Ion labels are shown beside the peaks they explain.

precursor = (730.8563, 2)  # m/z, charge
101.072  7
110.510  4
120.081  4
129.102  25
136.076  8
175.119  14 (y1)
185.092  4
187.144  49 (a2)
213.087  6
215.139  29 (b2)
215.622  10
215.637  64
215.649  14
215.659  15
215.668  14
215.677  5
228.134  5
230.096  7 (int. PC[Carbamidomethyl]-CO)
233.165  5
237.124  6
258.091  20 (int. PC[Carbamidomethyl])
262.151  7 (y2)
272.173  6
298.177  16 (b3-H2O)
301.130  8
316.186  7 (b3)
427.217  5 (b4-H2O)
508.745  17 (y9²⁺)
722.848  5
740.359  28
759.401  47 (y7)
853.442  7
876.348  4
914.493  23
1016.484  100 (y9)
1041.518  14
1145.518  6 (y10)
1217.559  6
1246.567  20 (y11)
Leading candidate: TLTEPC[Carbamidomethyl]PLASESR (almost certain)
Mods: carbamidomethylation on C6; Molecular formula: C60H101N17O23S; Theoretical neutral mass: 1459.6977 Da; Protein match: GPI-anchor transamidase component PIGT (PIGT, Q969N2); Species: Homo sapiens; Neutral mass: 1459.698 Da; Order taken from the database: T1-L2, P5-C6, P7-E11

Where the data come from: Sample details: material: SDS-PAGE gel band of immunoprecipitate; treatment: immunoprecipitation with monoclonal antibody; extract: antibody pull-down, in-gel digest. The peptides come from proteins digested with trypsin. Fragmentation was done with HCD.